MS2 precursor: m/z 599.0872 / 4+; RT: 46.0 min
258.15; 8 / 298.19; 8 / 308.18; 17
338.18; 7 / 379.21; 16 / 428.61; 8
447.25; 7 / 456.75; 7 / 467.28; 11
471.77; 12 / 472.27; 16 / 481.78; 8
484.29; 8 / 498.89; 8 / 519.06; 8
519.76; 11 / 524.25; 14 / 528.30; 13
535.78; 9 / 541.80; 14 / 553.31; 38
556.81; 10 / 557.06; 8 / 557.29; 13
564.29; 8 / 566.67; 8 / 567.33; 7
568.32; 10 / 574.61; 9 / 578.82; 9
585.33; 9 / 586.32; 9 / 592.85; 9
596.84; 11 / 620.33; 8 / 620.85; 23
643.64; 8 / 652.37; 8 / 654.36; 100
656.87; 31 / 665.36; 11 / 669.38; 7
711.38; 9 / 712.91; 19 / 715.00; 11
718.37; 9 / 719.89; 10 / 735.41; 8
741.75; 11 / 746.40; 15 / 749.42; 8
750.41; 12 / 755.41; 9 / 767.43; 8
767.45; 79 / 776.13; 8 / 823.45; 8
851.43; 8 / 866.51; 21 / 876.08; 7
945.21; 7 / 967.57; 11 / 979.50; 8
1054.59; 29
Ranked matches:
- AVHASLDKFLASVSTVLTSKYR 0.50
- AVHASLDKFIASVSTVLTSKYR 0.50
Fragment assignments under the best match:
y5 654.36
y6 767.45
y4 553.31
y9 1054.59
b12^2 620.85
y7 866.51
y13^2 712.91
b3 308.18
b4 379.21
b10^2 541.80
y6-NH3 750.41
y20^3 741.75
y8 967.57
b11-H2O^2 568.32
b15-H2O^2 755.41
y8^2 484.29
int(ASV) 258.15
y6-H2O 749.42
y15^3 567.33
b13^3 447.25
y2 338.18

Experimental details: Sample species: Mus musculus. Sample details: material: liver; extract: endogenous peptide extract. There was no protease digestion in this experiment. Instrument: timsTOF HT.